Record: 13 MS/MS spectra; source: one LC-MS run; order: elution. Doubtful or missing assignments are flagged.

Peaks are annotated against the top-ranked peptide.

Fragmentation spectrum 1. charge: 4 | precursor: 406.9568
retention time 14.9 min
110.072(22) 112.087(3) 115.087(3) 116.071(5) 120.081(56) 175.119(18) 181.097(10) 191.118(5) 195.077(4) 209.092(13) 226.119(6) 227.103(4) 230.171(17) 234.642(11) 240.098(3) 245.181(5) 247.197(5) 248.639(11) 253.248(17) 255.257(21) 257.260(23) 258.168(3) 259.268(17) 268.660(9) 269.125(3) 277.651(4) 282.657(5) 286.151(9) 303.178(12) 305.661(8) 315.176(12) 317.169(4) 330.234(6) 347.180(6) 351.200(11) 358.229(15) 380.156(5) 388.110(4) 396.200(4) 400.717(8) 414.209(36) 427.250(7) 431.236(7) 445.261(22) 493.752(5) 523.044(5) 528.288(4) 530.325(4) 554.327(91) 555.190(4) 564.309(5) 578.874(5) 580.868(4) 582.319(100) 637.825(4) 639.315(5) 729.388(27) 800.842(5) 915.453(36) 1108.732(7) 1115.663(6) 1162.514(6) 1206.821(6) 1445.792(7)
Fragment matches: no assignments
Ranked matches: none found

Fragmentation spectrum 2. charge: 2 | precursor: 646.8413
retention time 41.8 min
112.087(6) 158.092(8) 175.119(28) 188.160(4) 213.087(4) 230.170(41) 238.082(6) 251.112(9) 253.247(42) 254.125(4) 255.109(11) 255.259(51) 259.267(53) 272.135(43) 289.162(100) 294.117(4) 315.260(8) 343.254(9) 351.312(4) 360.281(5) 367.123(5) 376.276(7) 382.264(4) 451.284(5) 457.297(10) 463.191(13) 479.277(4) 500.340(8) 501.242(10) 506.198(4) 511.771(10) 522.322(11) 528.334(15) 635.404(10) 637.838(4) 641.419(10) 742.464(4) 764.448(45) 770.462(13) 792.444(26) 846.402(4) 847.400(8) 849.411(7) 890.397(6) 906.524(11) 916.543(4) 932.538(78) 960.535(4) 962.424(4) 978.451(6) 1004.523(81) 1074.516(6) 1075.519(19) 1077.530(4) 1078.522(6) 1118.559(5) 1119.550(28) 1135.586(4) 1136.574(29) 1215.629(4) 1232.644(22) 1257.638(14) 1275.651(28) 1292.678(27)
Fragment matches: 175.12 y1 +R | 289.16 y2 +N | 501.24 y4 +PD | 343.25 b1 +(+229.16)-L | 457.30 b2 +N | 528.33 b3 +A | 641.42 b4 +L | 792.44 b5 +E(+21.98) | 1004.52 b7 +PD | 1118.56 b8 +N | 158.09 y1-NH3 | 272.14 y2-NH3 | 315.26 a1 | 500.34 a3 | 764.45 a5 | 637.84 precursor-H2O(2+) | 1292.68 precursor | 112.09 imm. R-NH3 | 230.17 tag ion
Ranked matches:
  (+229.16)-LNALEPDNR with a sodium ion in place of a proton (+21.982 Da); the site is not settled, high
Protein's organism: Pisum sativum

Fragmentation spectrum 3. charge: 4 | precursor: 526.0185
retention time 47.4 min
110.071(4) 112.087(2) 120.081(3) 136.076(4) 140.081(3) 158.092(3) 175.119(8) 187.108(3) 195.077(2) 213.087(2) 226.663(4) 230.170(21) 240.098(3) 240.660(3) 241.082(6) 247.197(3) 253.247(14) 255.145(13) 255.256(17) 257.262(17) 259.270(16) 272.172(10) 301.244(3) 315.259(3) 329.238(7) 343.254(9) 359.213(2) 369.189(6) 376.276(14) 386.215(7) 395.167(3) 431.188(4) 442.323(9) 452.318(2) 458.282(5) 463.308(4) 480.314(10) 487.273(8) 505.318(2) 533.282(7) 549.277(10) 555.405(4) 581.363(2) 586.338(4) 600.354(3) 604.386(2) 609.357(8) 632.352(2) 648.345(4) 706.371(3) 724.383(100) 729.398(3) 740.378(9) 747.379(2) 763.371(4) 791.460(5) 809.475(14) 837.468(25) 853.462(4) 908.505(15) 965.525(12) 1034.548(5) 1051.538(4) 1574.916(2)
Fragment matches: no assignments
Ranked matches: unassigned

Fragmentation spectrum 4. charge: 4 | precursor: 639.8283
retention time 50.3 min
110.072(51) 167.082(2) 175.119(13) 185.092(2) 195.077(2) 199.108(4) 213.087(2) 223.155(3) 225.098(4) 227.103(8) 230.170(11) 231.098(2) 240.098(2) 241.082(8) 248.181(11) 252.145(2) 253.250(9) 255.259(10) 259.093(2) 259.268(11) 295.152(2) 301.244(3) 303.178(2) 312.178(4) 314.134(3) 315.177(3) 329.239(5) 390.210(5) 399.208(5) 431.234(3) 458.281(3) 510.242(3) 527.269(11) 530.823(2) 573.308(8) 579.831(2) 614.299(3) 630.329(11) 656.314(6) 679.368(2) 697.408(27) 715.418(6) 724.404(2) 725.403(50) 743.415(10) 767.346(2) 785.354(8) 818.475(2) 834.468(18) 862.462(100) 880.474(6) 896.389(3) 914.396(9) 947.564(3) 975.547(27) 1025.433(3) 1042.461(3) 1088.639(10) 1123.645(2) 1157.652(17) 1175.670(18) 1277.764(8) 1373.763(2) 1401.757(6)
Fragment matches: no assignments
Ranked matches: no reliable match

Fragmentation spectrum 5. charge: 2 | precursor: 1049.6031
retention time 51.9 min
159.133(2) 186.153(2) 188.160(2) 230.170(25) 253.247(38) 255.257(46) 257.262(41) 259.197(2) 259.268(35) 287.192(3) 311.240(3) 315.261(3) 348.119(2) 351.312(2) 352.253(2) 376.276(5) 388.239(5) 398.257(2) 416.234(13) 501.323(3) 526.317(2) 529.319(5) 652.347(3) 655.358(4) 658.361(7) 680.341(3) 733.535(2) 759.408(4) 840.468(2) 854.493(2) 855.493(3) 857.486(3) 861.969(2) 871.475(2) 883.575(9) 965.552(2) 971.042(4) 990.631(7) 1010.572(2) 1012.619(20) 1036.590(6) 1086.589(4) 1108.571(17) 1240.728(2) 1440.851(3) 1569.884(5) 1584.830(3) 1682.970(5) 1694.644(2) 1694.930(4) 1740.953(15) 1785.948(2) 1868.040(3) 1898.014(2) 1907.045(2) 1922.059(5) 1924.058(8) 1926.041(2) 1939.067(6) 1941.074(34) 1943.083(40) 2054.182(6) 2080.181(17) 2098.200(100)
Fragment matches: 376.28 y1 +K(+229.16) | 733.54 y2 +K(+229.16) | 1012.62 y4 +E(+21.98)Q | 1240.73 y6 +LD | 1440.85 y8 +TV | 1569.88 y9 +E | 1682.97 y10 +L | 287.19 b1 +(+229.16)-G | 416.23 b2 +E | 529.32 b3 +L | 658.36 b4 +E | 759.41 b5 +T | 1086.59 b8 +VLD | 861.97 b11(2+) +E(+21.98)QK(+229.16) | 840.47 b6-H2O | 259.20 a1 | 388.24 a2 | 501.32 a3 | 2098.20 precursor | 230.17 tag ion
Ranked matches:
  (+229.16)-GELETVLDEQK(+229.16)K(+229.16) and a sodium ion in place of a proton (+21.982 Da), position not fixed by the fragments, low

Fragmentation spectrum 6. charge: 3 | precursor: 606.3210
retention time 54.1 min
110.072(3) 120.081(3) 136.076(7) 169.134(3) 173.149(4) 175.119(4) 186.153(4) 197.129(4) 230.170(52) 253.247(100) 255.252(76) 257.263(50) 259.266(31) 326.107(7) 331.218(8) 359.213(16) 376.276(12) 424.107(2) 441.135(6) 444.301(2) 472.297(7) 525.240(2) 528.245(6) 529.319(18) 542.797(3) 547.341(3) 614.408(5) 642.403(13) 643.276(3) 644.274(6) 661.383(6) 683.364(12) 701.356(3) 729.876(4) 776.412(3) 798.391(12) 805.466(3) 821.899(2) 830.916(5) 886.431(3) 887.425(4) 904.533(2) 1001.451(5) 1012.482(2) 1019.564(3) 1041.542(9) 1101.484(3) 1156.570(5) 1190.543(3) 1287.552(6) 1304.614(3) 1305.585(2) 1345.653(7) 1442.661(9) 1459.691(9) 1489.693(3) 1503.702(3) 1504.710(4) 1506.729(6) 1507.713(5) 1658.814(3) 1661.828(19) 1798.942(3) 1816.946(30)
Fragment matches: 376.28 y1 +K(+229.16) | 547.34 y3 +GN | 661.38 y4 +N | 798.39 y5 +D(+21.98) | 1012.48 y7 +VD | 1345.65 y10 +GLY | 729.88 y11(2+) +L | 359.21 b1 +(+229.16)-E | 472.30 b2 +L | 529.32 b3 +G | 642.40 b4 +L | 805.47 b5 +Y | 904.53 b6 +V | 1019.56 b7 +D | 1156.57 b8 +D(+21.98) | 331.22 a1 | 444.30 a2 | 614.41 a4 | 1816.95 precursor | 136.08 imm. Y | 230.17 tag ion
Ranked matches:
  (+229.16)-ELGLYVDDNGNK(+229.16) with a sodium ion in place of a proton (+21.982 Da); the site is not settled, high
Protein's organism: Pisum sativum

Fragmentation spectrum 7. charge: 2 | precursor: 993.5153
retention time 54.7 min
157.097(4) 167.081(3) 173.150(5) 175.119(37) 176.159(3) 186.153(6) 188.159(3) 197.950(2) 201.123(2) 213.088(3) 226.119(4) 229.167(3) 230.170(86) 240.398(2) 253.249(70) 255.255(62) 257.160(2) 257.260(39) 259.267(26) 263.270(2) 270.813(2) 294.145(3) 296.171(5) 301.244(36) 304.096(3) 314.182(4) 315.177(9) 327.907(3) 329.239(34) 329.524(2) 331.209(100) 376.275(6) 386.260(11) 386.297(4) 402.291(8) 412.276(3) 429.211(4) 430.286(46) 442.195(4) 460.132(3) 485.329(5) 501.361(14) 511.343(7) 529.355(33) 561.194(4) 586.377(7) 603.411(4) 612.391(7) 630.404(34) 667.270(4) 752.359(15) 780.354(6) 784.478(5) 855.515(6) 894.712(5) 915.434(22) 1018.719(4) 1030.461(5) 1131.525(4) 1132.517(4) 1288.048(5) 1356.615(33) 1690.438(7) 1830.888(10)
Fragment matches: 175.12 y1 +R | 331.21 y3 +GV | 915.43 y8 | 1030.46 y9 +D | 1356.62 y13 | 329.24 b1 +(+229.16)-V | 430.29 b2 +T | 529.36 b3 +V | 630.40 b4 +T | 784.48 b6 +PG | 855.52 b7 +A | 257.16 y2-NH3 | 314.18 y3-NH3 | 429.21 y4-NH3 | 412.28 b2-H2O | 511.34 b3-H2O | 612.39 b4-H2O | 301.24 a1 | 402.29 a2 | 501.36 a3 | 157.10 internal GV | 201.12 internal TV | 226.12 internal PGA | 304.10 internal MDG | 442.20 internal PGATD | 230.17 tag ion
Ranked matches:
  (+229.16)-VTVTPGATDD(-18.01)QIMDGVR, moderate
  (+229.16)-VTVTPGATDDQIMD(-18.01)GVR, very low

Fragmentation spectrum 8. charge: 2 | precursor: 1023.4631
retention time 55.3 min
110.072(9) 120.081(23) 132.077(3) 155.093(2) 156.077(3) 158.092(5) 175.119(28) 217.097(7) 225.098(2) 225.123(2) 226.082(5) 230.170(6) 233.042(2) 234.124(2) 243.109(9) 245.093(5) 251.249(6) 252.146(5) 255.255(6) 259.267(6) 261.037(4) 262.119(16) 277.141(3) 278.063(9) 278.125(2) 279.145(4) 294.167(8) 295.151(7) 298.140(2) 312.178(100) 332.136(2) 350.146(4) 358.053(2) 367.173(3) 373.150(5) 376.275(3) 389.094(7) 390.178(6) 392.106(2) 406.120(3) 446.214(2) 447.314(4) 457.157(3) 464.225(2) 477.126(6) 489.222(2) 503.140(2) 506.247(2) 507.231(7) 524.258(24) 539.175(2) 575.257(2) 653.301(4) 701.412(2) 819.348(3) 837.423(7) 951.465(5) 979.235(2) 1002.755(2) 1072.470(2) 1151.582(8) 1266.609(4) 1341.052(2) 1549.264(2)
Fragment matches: 175.12 y1 +R | 312.18 y2 +H | 524.26 y4 +PD | 653.30 y5 +E | 837.42 y7 +AL | 951.47 y8 +N | 1151.58 y10 +SI | 1266.61 y11 +D | 262.12 b2 +FN | 390.18 b3 +Q | 539.18 b4 +C[+45.9877] | 158.09 y1-NH3 | 294.17 y2-H2O | 295.15 y2-NH3 | 506.25 y4-H2O | 507.23 y4-NH3 | 245.09 b2-NH3 | 373.15 b3-NH3 | 234.12 a2 | 243.11 internal NQ | 278.06 internal QC[+45.9877] | 350.15 internal PDH | 392.11 internal NQC[+45.9877] | 406.12 internal QC[+45.9877]Q | 110.07 imm. H | 120.08 imm. F
Ranked matches:
  FNQC[+45.9877]QLDSINALEPDHR, high

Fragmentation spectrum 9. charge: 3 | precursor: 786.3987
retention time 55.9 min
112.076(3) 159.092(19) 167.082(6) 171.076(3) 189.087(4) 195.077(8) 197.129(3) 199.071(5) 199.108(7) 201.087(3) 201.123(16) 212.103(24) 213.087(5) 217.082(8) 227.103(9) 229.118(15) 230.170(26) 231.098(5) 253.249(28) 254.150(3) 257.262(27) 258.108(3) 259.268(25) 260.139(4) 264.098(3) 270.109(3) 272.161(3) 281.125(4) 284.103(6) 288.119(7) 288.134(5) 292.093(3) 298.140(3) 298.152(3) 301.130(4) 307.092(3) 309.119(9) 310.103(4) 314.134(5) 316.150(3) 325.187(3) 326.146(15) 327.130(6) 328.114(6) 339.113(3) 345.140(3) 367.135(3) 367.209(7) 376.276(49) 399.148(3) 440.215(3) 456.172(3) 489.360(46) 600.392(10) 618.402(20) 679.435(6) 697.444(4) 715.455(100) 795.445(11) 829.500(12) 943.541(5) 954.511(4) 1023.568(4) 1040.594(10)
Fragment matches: 376.28 y1 +K(+229.16) | 489.36 y2 +L | 618.40 y3 +E | 715.46 y4 +P | 829.50 y5 +N | 943.54 y6 +N | 1040.59 y7 +P | 229.12 b2 +VE | 316.15 b3 +S | 600.39 y3-H2O | 697.44 y4-H2O | 1023.57 y7-NH3 | 298.14 b3-H2O | 201.12 a2 | 189.09 internal ES-CO | 199.07 internal ES-H2O | 199.11 internal PE-CO | 201.09 internal EA | 212.10 internal NP | 213.09 internal TE-H2O | 217.08 internal ES | 227.10 internal PE | 231.10 internal TE | 254.15 internal GLT-H2O | 258.11 internal EAG | 260.14 internal TW-CO | 270.11 internal SEA-H2O | 272.16 internal GLT | 288.12 internal SEA | 288.13 internal TW | 301.13 internal WN | 326.15 internal NPN | 345.14 internal SEAG | 159.09 imm. W | 230.17 tag ion
Ranked matches:
  VESEAGLTETWNPNNPELK(+229.16), very high
Share of listed intensity explained: 70%
Order not fixed by the main ion series: V1-E2, E4-N12

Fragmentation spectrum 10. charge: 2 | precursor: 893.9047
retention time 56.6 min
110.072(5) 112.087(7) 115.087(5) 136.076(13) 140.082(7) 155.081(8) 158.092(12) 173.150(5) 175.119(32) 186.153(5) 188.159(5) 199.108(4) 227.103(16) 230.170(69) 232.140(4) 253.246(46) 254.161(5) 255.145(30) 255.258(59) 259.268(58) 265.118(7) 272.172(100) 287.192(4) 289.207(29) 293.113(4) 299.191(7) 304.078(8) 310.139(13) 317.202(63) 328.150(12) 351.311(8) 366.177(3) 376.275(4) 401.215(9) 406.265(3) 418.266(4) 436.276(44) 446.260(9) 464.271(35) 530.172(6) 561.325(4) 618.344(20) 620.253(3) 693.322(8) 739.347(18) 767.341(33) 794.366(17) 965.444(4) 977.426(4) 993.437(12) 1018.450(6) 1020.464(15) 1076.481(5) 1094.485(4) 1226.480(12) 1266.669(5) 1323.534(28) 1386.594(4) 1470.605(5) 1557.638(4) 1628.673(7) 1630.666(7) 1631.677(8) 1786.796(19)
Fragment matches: 175.12 y1 +R | 272.17 y2 +P | 401.22 y3 +E | 693.32 y5 +YE | 794.37 y6 +T | 1020.46 y8 +PE | 1226.48 y10 +GC[+45.9877] | 1323.53 y11 +P | 1470.61 y12 +F | 317.20 b1 +[+229.1629]-S | 464.27 b2 +F | 561.33 b3 +P | 618.34 b4 +G | 767.34 b5 +C[+45.9877] | 993.44 b7 +PE | 1094.49 b8 +T | 1386.59 b10 +YE | 158.09 y1-NH3 | 254.16 y2-H2O | 255.15 y2-NH3 | 446.26 b2-H2O | 1076.48 b8-H2O | 289.21 a1 | 436.28 a2 | 739.35 a5 | 965.44 a7 | 1786.80 precursor | 155.08 internal PG | 199.11 internal PE-CO | 227.10 internal PE | 265.12 internal TY | 293.11 internal YE | 304.08 internal PGC[+45.9877] | 310.14 internal PET-H2O | 328.15 internal PET | 530.17 internal PGC[+45.9877]PE | 620.25 internal PETYE | 112.09 imm. R-NH3 | 136.08 imm. Y | 230.17 tag ion
Ranked matches:
  [+229.1629]-SFPGC[+45.9877]PETYEEPR, high

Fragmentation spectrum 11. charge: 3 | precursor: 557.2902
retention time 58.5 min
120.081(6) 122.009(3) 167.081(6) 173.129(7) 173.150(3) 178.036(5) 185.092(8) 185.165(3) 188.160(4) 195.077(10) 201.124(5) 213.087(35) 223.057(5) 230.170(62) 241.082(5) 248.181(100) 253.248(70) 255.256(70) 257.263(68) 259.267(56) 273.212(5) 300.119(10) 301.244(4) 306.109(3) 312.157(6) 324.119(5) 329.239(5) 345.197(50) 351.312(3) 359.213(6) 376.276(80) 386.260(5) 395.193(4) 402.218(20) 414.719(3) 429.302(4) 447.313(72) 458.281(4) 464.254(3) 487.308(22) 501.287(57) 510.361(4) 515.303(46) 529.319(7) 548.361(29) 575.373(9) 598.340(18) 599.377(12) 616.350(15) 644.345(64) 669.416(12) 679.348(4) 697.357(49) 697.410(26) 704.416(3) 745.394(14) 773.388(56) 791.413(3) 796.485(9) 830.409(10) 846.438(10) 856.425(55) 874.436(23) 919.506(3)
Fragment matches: 376.28 y1 +K[+229.1629] | 447.31 y2 +A | 345.20 b1 +[+229.1629]-N[+0.9840] | 402.22 b2 +G | 515.30 b3 +L | 644.35 b4 +E | 773.39 b5 +E | 874.44 b6 +T | 429.30 y2-H2O | 856.43 b6-H2O | 487.31 a3 | 616.35 a4 | 745.39 a5 | 846.44 a6 | 230.17 tag ion
Ranked matches:
  [+229.1629]-N[+0.9840]GLEETIC[+45.9877]SAK[+229.1629], high

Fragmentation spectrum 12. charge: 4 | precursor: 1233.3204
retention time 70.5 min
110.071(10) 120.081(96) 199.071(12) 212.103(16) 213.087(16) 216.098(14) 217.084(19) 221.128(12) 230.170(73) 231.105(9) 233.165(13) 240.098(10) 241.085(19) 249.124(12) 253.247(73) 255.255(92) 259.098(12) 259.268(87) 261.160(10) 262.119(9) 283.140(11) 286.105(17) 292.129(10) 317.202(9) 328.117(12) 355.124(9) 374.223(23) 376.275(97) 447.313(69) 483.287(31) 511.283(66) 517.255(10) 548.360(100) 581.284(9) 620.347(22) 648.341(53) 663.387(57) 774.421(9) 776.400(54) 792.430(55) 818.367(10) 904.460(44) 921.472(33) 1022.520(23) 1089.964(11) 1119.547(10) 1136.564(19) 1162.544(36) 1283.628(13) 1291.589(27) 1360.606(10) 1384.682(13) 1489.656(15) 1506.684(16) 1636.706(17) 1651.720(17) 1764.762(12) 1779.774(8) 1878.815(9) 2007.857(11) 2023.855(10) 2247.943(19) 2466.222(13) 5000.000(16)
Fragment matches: no assignments
Ranked matches: no confident match

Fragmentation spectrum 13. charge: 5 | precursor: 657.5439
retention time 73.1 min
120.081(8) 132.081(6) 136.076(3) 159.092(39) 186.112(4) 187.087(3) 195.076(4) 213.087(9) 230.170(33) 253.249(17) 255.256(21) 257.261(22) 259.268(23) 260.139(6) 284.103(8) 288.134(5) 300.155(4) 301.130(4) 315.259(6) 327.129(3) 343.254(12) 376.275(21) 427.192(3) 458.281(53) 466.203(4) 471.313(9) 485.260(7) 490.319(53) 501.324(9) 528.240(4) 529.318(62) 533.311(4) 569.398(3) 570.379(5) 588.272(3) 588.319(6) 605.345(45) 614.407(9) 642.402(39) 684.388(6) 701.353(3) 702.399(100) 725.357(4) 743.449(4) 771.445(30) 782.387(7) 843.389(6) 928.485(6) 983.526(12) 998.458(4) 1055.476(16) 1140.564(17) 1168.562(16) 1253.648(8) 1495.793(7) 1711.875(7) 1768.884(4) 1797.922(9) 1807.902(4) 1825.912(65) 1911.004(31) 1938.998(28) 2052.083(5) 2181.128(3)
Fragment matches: 376.28 y1 +K(+229.16) | 490.32 y2 +N | 605.35 y3 +N(+0.98) | 702.40 y4 +P | 343.25 b1 +(+229.16)-L | 458.28 b2 +D | 529.32 b3 +A | 642.40 b4 +L | 771.45 b5 +E | 983.53 b7 +PD | 1495.79 b11 | 1711.88 b13 +SE | 1768.88 b14 +G | 1825.91 b15 +G | 1939.00 b16 +L | 2052.08 b17 +I | 2181.13 b18 +E | 588.32 y3-NH3 | 684.39 y4-H2O | 1807.90 b15-H2O | 315.26 a1 | 501.32 a3 | 614.41 a4 | 743.45 a5 | 1797.92 a15 | 1911.00 a16 | 213.09 internal PD | 260.14 internal TW-CO | 288.13 internal TW | 300.16 internal DAL | 301.13 internal WN | 327.13 internal PDN | 725.36 internal PDNRIE | 159.09 imm. W | 230.17 tag ion
Ranked matches:
  (+229.16)-LDALEPDNRIESEGGLIETWNPN(+0.98)NK(+229.16), very high
Share of listed intensity explained: 75%
Order not fixed by the main ion series: P6-D7, N8-E11, S12-E13, T19-N21

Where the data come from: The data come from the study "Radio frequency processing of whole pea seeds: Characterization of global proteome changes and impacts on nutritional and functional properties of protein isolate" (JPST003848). Sample source (organism): Lathyrus oleraceus subsp. oleraceus. Conditions of this sample: material: seed protein isolate. Proteins were cut into peptides with trypsin. Recorded on Q Exactive.